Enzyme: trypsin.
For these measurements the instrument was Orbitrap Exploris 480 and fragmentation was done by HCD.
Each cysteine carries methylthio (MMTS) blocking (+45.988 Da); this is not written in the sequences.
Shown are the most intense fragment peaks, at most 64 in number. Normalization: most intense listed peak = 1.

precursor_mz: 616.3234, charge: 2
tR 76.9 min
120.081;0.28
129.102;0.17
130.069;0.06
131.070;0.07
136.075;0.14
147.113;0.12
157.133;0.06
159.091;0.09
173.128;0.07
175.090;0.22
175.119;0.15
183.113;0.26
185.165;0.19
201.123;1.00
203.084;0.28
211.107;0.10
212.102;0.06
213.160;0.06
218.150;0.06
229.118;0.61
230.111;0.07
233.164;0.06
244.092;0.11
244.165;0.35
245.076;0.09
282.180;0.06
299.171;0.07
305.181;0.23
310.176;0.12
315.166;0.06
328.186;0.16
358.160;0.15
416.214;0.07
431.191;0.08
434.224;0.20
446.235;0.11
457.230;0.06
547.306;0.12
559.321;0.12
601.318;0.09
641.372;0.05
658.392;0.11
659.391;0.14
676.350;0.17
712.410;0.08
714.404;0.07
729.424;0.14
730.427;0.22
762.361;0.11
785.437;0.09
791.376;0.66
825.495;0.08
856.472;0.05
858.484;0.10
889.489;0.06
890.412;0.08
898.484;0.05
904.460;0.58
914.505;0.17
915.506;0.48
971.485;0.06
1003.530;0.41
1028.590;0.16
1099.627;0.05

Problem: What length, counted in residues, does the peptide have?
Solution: Residue count: 11.

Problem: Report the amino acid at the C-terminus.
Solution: Lysine, i.e. K.

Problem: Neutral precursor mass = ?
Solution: Taking the proton mass 1.00728 off the m/z and then multiplying by 2 gives 1230.632 Da.

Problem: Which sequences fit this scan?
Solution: EVVLDEIESAK (99%)

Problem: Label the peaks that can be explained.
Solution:
ion	m/z
a2	201.123
y7	791.376
b2	229.118
y8	904.460
y9	1003.530
y3	305.181
y4	434.224
int(VL-CO)	185.165
y6	676.350
y1-H2O	129.102
b3	328.186
int(LDE)	358.160
y1	147.113
y5	547.306
b3-H2O	310.176
b2-H2O	211.107
int(DE)	245.076
y4-H2O	416.214
int(VL)	213.160
int(VLDE)	457.230
y2	218.150
Apparently also in the isolation window: MALGQAVLAAER, 2+, precursor 615.34. Ions: y1 175.119, b2 203.084, y4 446.235, y5 559.321, y7 729.424, y9 914.505